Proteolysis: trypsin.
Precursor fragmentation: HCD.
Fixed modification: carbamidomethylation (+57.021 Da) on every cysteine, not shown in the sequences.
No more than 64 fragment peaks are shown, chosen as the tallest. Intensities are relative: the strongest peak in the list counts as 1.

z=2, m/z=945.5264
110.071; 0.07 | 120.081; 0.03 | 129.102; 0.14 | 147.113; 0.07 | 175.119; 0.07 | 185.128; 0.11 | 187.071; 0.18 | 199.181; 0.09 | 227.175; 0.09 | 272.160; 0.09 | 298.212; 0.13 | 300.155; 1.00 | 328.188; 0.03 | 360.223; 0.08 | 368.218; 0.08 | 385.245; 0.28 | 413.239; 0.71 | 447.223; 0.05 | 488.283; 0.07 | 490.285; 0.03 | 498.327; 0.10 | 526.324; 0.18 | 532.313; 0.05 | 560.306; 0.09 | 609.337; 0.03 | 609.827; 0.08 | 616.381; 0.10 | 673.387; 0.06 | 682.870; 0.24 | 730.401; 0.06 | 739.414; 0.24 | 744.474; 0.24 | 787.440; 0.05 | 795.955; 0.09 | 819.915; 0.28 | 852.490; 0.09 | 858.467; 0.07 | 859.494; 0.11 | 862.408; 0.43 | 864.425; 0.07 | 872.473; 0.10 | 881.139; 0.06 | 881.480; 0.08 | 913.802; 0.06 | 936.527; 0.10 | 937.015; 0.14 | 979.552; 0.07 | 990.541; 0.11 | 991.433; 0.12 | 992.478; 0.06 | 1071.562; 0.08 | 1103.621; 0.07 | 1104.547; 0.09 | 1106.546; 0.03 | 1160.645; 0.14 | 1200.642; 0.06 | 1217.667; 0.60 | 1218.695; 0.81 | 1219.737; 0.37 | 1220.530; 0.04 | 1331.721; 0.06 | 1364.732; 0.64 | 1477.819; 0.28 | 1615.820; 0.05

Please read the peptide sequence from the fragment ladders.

The neutral mass is 1889.038 Da for the 2+ precursor at m/z 945.5264.

y ions read from the C-terminal end; the starting point is water plus a proton (19.018):
y1 147.113: +128.095 = K
y3 360.223: +213.110 = a gap that fits G + R, or N + V (order open)
y4 488.283: +128.060 = Q
y5 616.381: +128.098 = K
y6 744.474: +128.093 = K
y7 859.494: +115.020 = D
y8 990.541: +131.047 = M
y9 1103.621: +113.080 = L/I
y10 1160.645: +57.024 = G
y11 1217.667: +57.022 = G
y12 1364.732: +147.065 = F
y13 1477.819: +113.087 = L/I
From: last y ion; to: whole peptide (MH+); difference: 412.23 = residues left unassigned

Beginning at a proton (1.007), read the b ions from the N-terminus:
b 187.071: +186.064 = a gap that fits W, or A + D, or E + G (order open)
b 300.155: +113.084 = L/I
b 413.239: +113.084 = L/I
b 526.324: +113.085 = L/I
b 673.387: +147.063 = F
b 787.440: +114.053 = possibly N, or G + G

So far the sequence reads <gap 186.064>LLLFGGLMDKKQ<gap 213.110>K, with masses in place of the unread parts. Mass does not tell L from I, so L stands for either.

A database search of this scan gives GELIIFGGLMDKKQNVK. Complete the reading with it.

GE accounts for the 186.064 gap (calc. 186.064).
NV accounts for the 213.110 gap (calc. 213.111).
Whole peptide: calculated 1889.044 Da, measured 1889.038.

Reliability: 0.99
Fragment ions:
147.113,y1
360.223,y3
488.283,y4
616.381,y5
744.474,y6
859.494,y7
990.541,y8
1103.621,y9
1160.645,y10
1217.667,y11
609.337,y11^2+
1364.732,y12
682.870,y12^2+
1477.819,y13
739.414,y13^2+
795.955,y14^2+
852.490,y15^2+
187.071,b2
300.155,b3
413.239,b4
526.324,b5
673.387,b6
787.440,b8
872.473,b16^2+
129.102,y1-H2O
1200.642,y11-NH3
272.160,a3
385.245,a4
498.327,a5
936.527,precursor-H2O^2+
937.015,precursor-NH3^2+
199.181,internal-LI-CO
227.175,internal-LI
120.081,imm(F)